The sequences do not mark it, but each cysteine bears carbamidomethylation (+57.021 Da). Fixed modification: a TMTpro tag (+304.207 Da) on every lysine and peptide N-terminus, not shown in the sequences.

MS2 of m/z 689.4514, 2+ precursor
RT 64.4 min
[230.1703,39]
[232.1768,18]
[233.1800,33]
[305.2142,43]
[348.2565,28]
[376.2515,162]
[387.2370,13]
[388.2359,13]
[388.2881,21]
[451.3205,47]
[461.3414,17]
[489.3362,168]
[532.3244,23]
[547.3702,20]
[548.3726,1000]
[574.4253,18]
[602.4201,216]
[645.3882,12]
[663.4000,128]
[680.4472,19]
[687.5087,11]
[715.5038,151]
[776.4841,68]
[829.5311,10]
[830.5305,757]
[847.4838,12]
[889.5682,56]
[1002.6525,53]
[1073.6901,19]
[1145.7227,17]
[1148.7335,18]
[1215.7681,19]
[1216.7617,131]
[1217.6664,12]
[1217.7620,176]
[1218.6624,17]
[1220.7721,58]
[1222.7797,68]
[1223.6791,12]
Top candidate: ALLIDPK (0.98)
Elemental formula: C52[13C]14H114N10[15N]4O16
Error: -0.4 ppm
Bonds covered: 6 of 6
Measured neutral mass: 1376.888 Da
Cleavage: one end was not made by the enzyme
Order not fixed by the main ion series: none
Annotation:
whole tag 305.2142
a1 348.2565
b1 376.2515
y1 451.3205
a2 461.3414
b2 489.3362
y2 548.3726
a3 574.4253
b3 602.4201
y3-18 645.3882
y3 663.4000
precursor-18(2+) 680.4472
a4 687.5087
b4 715.5038
y4 776.4841
b5 830.5305
y5 889.5682
y6 1002.6525

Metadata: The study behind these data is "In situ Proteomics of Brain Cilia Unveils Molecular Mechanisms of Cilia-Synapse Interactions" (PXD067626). Sample origin: Mus musculus. Experimental condition: extract: streptavidin-enriched biotinylated proteins; fraction: fraction 8. The peptides result from digestion with trypsin. The method of fragmentation was HCD.